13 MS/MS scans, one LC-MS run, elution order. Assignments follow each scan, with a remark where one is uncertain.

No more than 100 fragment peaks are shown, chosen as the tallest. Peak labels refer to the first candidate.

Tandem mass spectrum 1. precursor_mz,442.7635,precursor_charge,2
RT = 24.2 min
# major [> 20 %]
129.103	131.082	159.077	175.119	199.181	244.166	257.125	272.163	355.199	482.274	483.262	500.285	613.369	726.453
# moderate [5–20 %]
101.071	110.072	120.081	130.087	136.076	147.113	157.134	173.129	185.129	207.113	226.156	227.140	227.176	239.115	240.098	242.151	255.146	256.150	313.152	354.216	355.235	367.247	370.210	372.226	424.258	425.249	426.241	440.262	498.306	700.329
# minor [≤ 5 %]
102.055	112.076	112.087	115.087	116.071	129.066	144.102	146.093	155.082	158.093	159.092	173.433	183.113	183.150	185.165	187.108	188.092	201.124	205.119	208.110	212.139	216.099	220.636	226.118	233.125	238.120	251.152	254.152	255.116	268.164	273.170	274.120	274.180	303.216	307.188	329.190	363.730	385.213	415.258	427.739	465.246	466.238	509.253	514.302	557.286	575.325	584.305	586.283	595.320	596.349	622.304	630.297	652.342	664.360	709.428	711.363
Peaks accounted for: imm. Q 101.071; y1-H2O 129.103; y1-NH3 130.087; a2 131.082; y1 147.113; AL-CO internal 157.134; b2 159.077; AL internal 185.129; LI-CO internal 199.181; QP internal 226.118; y2-H2O 226.156; y2-NH3 227.140; LI internal 227.176; IQ internal 242.151; y2 244.166; b3-H2O 254.152; QQ internal 257.125; b3 272.163; b3 isotope 273.170; y5^2 307.188; y3-H2O 354.216; y3-NH3 355.199; LIQ internal 355.235; y6^2 363.730; IQQ internal 370.210; y3 372.226; y4-H2O 482.274; y4-NH3 483.262; y4 500.285; y5 613.369; y6-NH3 709.428; y6 726.453
Match: SALIQQPK
Certainty: fairly high, 90%
Other contenders: none
Formula: C39H69N11O12; Theoretical neutral mass: 883.5127 Da; Share of listed intensity explained: 73%; Bond coverage: 6 of 7; Precursor neutral mass: 883.512 Da; Order taken from the database: S1-A2

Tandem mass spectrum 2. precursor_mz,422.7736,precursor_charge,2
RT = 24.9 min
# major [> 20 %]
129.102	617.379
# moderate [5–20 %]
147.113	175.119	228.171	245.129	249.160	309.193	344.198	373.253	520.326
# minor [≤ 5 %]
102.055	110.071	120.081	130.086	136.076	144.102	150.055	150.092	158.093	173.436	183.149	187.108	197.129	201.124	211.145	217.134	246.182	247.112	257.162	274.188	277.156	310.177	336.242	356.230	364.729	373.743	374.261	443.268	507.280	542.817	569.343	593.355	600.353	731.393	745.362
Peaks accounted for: imm. F 120.081; y1-NH3 158.093; y1 175.119; b2-NH3 211.145; PF-CO internal 217.134; b2 228.171; PF internal 245.129; y2-NH3 257.162; y2 274.188; y5^2 309.193; PFV internal 344.198; y3-NH3 356.230; y6-NH3^2 364.729; PFVV internal 443.268; y4 520.326; y5-NH3 600.353; y5 617.379
Match: VKPFVVR
Certainty: fairly high, 90%
Other contenders: none
Formula: C41H69N11O8; Theoretical neutral mass: 843.5331 Da; Share of listed intensity explained: 51%; Bond coverage: 4 of 6; Protein: Hypoxia up-regulated protein 1 (Hyou1, Q9JKR6); Precursor neutral mass: 843.533 Da; Order taken from the database: V1-K2, F4-V5

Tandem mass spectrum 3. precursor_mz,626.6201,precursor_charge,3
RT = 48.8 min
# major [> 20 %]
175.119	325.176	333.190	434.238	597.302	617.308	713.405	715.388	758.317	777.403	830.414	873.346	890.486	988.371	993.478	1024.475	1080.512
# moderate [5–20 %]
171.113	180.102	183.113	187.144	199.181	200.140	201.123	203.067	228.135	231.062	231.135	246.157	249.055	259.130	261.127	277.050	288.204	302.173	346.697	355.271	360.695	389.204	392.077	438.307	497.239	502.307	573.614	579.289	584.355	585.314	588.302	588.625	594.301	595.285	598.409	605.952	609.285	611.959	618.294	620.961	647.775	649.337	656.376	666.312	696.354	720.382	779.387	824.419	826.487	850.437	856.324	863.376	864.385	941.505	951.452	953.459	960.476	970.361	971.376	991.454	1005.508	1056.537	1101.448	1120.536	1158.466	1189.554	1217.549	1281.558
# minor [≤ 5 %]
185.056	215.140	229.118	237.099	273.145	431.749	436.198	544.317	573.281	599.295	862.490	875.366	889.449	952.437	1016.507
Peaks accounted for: GI internal 171.113; y1 175.119; ID-CO internal 201.123; DD-CO internal 203.067; ID internal 229.118; DD internal 231.062; y2 246.157; DC[+58.0055]-CO internal 249.055; LM[+15.9949] internal 261.127; DC[+58.0055] internal 277.050; b5^2 325.176; y3 333.190; b3 355.271; b6^2 360.695; b7^2 389.204; DDC[+58.0055] internal 392.077; y4 434.238; b4-CH4SO 438.307; b4 502.307; y5-H2O 579.289; y5 597.302; b5 649.337; b6-CH4SO 656.376; b7-CH4SO 713.405; b6 720.382; y6 758.317; b7 777.403; b8-CH4SO 826.487; y7-NH3 856.324; a8 862.490; y7 873.346; b8 890.486; b9-CH4SO 941.505; y8-H2O 970.361; y8-H2O isotope 971.376; y8 988.371; b9 1005.508; b10-CH4SO 1056.537; y9 1101.448; b10 1120.536; y10 1158.466; b11-CH4SO 1217.549; b11 1281.558
Match: KLLM[+15.9949]M[+15.9949]AGIDDC[+58.0055]YTSAR
Certainty: fairly high, 90%
Other contenders: none
Precursor neutral mass: 1876.838 Da

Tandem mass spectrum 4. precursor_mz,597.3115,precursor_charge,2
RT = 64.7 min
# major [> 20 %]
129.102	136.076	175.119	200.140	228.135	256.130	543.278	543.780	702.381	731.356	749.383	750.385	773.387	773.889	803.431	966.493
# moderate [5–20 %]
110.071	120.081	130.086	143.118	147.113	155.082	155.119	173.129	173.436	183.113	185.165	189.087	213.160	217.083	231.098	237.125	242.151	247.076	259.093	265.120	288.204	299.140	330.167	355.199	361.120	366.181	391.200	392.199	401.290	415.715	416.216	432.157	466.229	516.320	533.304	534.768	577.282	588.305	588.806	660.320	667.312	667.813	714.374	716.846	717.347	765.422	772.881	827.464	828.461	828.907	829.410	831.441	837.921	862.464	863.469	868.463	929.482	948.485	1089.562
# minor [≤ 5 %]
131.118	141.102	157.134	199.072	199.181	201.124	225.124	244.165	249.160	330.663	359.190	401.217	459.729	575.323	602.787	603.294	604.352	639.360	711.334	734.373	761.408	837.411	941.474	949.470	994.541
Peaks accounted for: imm. Y 136.076; y1 175.119; a2 200.140; b2 228.135; y2 288.204; b3 391.200; y3 401.290; y4 516.320; prec-H2O^2 588.305; prec-NH3^2 588.806; y6 702.381; y7 803.431; y8-H2O 948.485; y8-NH3 949.470; y8 966.493
Match: NIYTGEDILR
Certainty: fairly high, 95%
Other contenders: none
Formula: C52H84N14O18; Theoretical neutral mass: 1192.6088 Da; Share of listed intensity explained: 32%; Bond coverage: 7 of 9; Precursor neutral mass: 1192.608 Da; Order taken from the database: N1-I2, G5-E6

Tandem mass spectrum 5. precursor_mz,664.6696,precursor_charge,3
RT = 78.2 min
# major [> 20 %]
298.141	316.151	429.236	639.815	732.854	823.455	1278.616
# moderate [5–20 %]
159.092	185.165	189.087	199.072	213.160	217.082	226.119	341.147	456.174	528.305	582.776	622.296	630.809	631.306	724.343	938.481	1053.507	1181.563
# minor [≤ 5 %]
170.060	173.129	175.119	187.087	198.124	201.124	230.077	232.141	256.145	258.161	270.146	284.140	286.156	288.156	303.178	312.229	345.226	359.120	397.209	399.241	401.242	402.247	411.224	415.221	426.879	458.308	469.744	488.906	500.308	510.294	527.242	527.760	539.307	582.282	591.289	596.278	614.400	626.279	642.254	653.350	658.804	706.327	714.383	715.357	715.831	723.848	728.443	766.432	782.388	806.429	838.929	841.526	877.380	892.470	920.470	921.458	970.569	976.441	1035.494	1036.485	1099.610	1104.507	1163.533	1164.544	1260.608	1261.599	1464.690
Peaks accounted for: nothing assigned
Match: not identified
Precursor neutral mass: 1990.987 Da

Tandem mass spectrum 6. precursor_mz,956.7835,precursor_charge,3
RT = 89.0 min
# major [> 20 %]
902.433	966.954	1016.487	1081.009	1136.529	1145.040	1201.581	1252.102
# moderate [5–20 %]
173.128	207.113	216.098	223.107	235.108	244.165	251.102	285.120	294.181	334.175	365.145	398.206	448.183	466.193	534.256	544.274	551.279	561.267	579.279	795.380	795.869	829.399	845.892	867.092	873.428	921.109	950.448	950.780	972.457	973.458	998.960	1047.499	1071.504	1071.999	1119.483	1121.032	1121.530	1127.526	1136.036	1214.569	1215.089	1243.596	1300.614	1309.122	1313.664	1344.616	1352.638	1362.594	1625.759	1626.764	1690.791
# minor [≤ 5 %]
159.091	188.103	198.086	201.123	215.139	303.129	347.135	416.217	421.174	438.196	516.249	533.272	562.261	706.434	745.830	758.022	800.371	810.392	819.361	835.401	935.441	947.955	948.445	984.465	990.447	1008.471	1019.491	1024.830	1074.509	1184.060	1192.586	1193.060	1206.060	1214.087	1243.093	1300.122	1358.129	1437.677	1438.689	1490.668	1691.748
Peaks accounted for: nothing assigned
Match: none found
Precursor neutral mass: 2867.329 Da

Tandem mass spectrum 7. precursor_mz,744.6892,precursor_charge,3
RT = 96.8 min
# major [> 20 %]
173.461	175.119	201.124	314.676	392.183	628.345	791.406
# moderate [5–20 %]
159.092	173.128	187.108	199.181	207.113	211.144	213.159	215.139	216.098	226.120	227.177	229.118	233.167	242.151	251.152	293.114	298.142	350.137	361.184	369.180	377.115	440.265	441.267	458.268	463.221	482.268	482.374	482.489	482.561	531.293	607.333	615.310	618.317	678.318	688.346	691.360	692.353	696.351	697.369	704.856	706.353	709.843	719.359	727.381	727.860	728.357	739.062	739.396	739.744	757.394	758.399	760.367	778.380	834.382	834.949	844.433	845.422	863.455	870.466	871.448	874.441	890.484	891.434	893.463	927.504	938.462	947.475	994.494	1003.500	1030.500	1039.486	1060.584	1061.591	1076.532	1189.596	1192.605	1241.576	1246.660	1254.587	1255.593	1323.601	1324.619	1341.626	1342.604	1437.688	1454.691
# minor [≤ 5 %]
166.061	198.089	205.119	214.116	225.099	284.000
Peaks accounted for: nothing assigned
Match: not identified
Precursor neutral mass: 2231.046 Da

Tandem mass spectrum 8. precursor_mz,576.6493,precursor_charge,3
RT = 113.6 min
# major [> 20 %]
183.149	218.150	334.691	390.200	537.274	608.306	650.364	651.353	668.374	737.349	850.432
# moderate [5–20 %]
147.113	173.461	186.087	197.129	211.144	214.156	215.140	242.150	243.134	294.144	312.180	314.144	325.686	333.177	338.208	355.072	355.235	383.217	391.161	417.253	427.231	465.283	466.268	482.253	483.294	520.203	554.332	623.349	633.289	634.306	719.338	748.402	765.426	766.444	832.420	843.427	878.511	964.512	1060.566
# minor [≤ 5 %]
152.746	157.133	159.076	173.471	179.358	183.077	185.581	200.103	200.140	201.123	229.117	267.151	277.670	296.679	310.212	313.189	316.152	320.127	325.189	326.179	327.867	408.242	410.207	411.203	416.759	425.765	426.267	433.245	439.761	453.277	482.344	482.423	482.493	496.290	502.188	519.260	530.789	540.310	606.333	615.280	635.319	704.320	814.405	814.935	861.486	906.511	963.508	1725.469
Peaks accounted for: nothing assigned
Match: unknown
Precursor neutral mass: 1726.926 Da

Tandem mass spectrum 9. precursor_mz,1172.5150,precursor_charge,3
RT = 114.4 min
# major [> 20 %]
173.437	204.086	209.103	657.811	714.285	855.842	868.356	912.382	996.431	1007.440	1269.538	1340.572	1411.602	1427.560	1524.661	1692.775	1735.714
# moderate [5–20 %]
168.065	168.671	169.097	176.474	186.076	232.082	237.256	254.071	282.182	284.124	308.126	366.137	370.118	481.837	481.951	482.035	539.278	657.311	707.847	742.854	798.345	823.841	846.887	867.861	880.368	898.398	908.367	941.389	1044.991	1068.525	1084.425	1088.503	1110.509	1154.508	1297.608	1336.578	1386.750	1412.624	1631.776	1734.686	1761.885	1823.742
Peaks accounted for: PA internal 169.097; b2 209.103; LPA internal 282.182; PAD internal 284.124; y2 308.126; b3 370.118; PAIAAD internal 539.278; b12^2 714.285; b7 798.345; y15^2 846.887; b15^2 855.842; y7 908.367; b16^2 912.382; b18^2 996.431; y8 1007.440; y19^2 1044.991; b20^2 1088.503; y9 1154.508; y10 1269.538; y11 1340.572; y12 1411.602; y12 isotope 1412.624; b12 1427.560; y15 1692.775; b16 1823.742
Match: AHC[+58.0055]LSEVEHDTM[+15.9949]PADLPAIAADFVEDQEVC[+58.0055]K
Certainty: fairly high, 90%
Other contenders: none
Protein: Albumin (Alb, P07724); Precursor neutral mass: 3514.523 Da

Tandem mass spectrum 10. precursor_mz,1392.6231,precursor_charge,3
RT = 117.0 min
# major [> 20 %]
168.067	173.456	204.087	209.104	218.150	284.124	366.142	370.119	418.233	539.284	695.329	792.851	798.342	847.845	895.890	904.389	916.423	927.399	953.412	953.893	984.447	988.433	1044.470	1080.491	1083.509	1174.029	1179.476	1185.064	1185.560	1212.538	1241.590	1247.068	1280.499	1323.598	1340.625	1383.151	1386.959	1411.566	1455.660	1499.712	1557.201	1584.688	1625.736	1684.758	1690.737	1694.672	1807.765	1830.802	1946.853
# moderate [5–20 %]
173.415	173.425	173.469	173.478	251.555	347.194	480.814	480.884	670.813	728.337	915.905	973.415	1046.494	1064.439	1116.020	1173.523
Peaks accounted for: b2 209.104; y2 218.150; PAD internal 284.124; y3 347.194; b3 370.119; y4 418.233; PAIAAD internal 539.284; y11^2 670.813; y6 695.329; y12^2 728.337; y13^2 792.851; b7 798.342; b15^2 847.845; b16^2 904.389; y15^2 915.905; b8 927.399; y16^2 973.415; y8 984.447; b18^2 988.433; y18^2 1044.470; b9 1064.439; b20^2 1080.491; y9 1083.509; b21^2 1116.020; b22^2 1173.523; b22^2 isotope 1174.029; b10 1179.476; y21^2 1185.064; y21^2 isotope 1185.560; y10 1212.538; y22^2 1241.590; b23^2 1247.068; b11 1280.499; y11-NH3 1323.598; y11 1340.625; y25^2 1383.151; prec-NH3^3 1386.959; b12 1411.566; y12 1455.660; y13 1584.688; b15 1694.672; b16 1807.765; y15 1830.802
Match: AHC[+58.0055]LSEVEHDTMPADLPAIAADFVEDQEVC[+58.0055]KNYAEAK
Certainty: fairly high, 90%
Other contenders: none
Protein: Albumin (Alb, P07724); Precursor neutral mass: 4174.847 Da

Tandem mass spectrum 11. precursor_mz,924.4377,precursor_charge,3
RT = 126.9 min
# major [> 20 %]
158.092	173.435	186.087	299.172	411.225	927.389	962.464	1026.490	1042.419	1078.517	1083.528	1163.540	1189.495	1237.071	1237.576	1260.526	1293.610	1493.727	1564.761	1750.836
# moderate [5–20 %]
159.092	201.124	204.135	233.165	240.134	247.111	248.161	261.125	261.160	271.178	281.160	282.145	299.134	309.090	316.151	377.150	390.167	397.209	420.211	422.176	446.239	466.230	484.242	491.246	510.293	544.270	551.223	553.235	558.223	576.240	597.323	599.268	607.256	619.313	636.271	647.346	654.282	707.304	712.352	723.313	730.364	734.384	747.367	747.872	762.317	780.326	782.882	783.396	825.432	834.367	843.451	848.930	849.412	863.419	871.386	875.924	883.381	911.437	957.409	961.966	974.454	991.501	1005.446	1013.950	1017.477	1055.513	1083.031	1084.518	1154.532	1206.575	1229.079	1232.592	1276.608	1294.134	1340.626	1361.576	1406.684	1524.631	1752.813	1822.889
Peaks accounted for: a2 158.092; imm. W 159.092; b2 186.087; SI internal 201.124; LF-CO internal 233.165; y2 248.161; LF internal 261.160; a3 271.178; b3-H2O 281.160; b3-NH3 282.145; b3 299.172; FC[+58.0055] internal 309.090; y3 411.225; LFC[+58.0055] internal 422.176; b4 446.239; y4 510.293; FC[+58.0055]LE internal 551.223; b5 607.256; y5 647.346; y6 734.384; y13^2 747.367; y13^2 isotope 747.872; y14^2 782.882; y14^2 isotope 783.396; y7 863.419; y15^2 875.924; y16^2 911.437; y17^2 961.966; y17^2 isotope 962.464; y8-NH3 974.454; y18-H2O^2 1017.477; y18^2 1026.490; y9 1078.517; y19^2 1083.031; y19^2 isotope 1083.528; y20-H2O^2 1154.532; y20^2 1163.540; y10 1206.575; y21^2 1237.071; y21^2 isotope 1237.576; y11 1293.610; y12 1406.684; y13 1493.727; y14 1564.761; y15 1750.836
Match: NALFC[+58.0055]LETAWASISQSQESHVYTK
Certainty: fairly high, 90%
Other contenders: none
Protein: Pregnancy zone protein (Pzp, Q61838); Precursor neutral mass: 2770.291 Da

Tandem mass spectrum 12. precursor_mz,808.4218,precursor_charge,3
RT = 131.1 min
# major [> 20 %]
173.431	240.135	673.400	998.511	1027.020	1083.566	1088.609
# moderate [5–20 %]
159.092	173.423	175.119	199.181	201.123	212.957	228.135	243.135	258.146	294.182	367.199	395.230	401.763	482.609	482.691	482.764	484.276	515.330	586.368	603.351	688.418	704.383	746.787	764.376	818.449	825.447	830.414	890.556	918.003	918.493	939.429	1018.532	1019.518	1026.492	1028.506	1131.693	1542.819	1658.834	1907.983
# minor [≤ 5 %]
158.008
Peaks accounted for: SL internal 201.123; IN internal 228.135; b3-H2O 240.135; LE internal 243.135; b3 258.146; y2 294.182; y3 395.230; y10^2 603.351; y12^2 704.383; y16^2 918.003; y8-H2O 918.493; y17^2 998.511; y18^2 1027.020; y19^2 1083.566
Match: GSLLGC[+58.0055]SINISDIRDLEAITFK
Certainty: fairly high, 90%
Other contenders: none
Protein: Calpain-1 catalytic subunit (Capn1, O35350); Precursor neutral mass: 2422.244 Da

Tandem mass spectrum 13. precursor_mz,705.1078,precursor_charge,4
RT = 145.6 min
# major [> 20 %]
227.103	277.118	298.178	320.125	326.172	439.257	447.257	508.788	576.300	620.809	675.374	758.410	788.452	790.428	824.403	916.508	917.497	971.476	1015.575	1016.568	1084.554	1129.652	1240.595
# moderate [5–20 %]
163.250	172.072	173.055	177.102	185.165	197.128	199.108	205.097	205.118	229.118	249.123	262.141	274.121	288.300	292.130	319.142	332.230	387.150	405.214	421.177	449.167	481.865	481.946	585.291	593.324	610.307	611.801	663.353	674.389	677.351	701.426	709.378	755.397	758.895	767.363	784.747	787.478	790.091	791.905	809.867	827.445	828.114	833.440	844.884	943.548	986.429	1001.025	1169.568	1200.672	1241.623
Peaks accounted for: nothing assigned
Match: no reliable match
Precursor neutral mass: 2816.402 Da

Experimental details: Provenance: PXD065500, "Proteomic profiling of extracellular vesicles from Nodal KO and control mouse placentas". In terms of species, the sample is from Mus musculus. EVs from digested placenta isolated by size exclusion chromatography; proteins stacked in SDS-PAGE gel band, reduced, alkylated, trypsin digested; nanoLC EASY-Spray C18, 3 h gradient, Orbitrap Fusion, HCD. Sample details: material: placental extracellular vesicles; time: embryonic day 10.5; extract: size exclusion chromatography EVs, gel band. The enzyme used for digestion was trypsin. Acquired on Orbitrap Fusion.